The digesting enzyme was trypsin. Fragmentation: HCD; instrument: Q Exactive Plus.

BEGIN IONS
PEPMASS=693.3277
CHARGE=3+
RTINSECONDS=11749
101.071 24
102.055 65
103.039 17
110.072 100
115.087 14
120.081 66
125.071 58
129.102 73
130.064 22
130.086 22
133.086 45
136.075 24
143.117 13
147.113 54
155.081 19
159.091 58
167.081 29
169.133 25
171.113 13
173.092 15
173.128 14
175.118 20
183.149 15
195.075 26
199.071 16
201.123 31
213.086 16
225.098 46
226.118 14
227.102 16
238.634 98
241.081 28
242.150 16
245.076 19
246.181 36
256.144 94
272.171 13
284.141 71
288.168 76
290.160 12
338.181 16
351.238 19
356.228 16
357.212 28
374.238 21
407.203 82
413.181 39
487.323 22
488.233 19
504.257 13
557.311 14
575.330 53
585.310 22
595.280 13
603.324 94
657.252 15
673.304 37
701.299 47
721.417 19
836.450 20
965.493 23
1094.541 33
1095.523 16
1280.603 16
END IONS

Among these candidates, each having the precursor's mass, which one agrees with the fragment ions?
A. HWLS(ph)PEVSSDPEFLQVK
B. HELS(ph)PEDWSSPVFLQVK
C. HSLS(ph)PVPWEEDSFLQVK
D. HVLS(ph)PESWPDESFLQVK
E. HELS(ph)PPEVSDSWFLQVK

Option C. Match counts for b and y ions: 4 for A, 4 for B, 12 for C, 6 for D and 4 for E.

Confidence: near certain
Explained peaks: 147.113: y1 | 246.181: y2 | 374.238: y3 | 487.323: y4 | 721.417: y6 | 836.450: y7 | 965.493: y8 | 1094.541: y9 | 1280.603: y10 | 225.098: b2 | 338.181: b3 | 701.299: b6 | 129.102: y1-H2O | 130.086: y1-NH3 | 356.228: y3-H2O | 357.212: y3-NH3 | 407.203: b4-H3PO4 | 504.257: b5-H3PO4 | 603.324: b6-H3PO4 | 673.304: a6 | 413.181: int. PWE | 657.252: int. PWEED | 101.071: Imm-Q | 102.055: Imm-E | 110.072: Imm-H | 120.081: Imm-F | 159.091: Imm-W